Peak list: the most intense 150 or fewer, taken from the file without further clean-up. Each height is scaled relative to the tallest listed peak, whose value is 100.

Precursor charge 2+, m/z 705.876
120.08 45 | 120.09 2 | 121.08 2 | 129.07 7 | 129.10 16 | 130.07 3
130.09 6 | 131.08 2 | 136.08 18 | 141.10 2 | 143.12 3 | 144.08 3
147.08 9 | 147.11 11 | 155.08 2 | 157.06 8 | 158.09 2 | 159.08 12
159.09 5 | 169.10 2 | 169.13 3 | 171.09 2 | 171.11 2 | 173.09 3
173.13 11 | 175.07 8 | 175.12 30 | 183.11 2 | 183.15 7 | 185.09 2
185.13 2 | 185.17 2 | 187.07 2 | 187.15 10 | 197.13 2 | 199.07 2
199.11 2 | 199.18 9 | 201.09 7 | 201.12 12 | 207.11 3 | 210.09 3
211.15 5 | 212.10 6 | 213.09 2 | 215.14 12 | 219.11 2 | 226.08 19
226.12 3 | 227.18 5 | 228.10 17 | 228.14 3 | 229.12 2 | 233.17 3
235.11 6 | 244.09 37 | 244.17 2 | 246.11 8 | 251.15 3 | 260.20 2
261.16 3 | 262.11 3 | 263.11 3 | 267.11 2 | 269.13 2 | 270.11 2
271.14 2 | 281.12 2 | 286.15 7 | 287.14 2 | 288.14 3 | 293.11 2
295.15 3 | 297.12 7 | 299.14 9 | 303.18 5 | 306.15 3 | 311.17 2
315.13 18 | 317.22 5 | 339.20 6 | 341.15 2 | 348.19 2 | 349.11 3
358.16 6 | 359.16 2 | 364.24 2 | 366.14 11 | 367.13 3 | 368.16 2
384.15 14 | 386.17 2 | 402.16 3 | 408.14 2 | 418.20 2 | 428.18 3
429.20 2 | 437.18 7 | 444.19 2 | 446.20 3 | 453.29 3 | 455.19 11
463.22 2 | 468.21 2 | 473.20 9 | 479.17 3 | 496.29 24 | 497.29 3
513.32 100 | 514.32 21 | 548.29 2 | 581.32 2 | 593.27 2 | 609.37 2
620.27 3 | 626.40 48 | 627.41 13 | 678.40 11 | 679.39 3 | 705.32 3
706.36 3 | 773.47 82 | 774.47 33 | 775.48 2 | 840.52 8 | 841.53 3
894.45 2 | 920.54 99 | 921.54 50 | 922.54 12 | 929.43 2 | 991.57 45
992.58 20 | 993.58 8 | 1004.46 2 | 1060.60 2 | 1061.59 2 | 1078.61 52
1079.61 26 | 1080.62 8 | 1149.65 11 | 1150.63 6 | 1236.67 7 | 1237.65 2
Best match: SSSASAFFLPLQR (very strong, 99%)
Modifications: none; Elemental formula: C64H99N17O19; Monoisotopic mass: 1409.7303 Da; Cleavages seen: 10 of 12; Neutral mass: 1409.737 Da; Order taken from the database: P10-L11
Matched peaks:
- 513.32: y4
- 920.54: y7
- 773.47: y6
- 1078.61: y9
- 921.54: y7 isotope
- 626.40: y5
- 991.57: y8
- 120.08: immonium F
- 244.09: b3-H2O
- 774.47: y6 isotope
- 175.12: y1
- 1079.61: y9 isotope
- 496.29: y8++
- 514.32: y4 isotope
- 992.58: y8 isotope
- 315.13: b4-H2O
- 228.10: internal-SSA-H2O
- 627.41: y5 isotope
- 159.08: internal-SA
- 922.54: y7 2nd isotope
- 1149.65: y10
- 147.08: a2
- 473.20: b6-H2O
- 157.06: b2-H2O
- 175.07: b2
- 1080.62: y9 2nd isotope
- 993.58: y8 2nd isotope
- 246.11: internal-SSA
- 286.15: y2-NH3
- 183.15: internal-LP-CO
- 339.20: internal-PLQ
- 303.18: y2
- 211.15: internal-LP
- 402.16: b5-H2O
- 620.27: b7-H2O
- 295.15: internal-FF
- 306.15: internal-SAF
- 288.14: internal-SAF-H2O
- 262.11: b3
- 775.48: y6 2nd isotope
- 1061.59: y9-NH3
- 609.37: y5-NH3
- 1060.60: y9-H2O
- 121.08: immonium F isotope
- 158.09: y1-NH3
- 219.11: internal-AF
- 131.08: internal-SA-CO

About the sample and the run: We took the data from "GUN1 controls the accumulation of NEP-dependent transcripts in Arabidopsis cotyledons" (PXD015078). The sample analysed here came from Arabidopsis thaliana. Experimental condition: strain: Col-0; genotype: wild type; material: seedlings (cotyledons); treatment: none (no lincomycin); time: 6 days after sowing; extract: soluble protein fraction. The proteins underwent trypsin digestion. These spectra were measured on Q Exactive.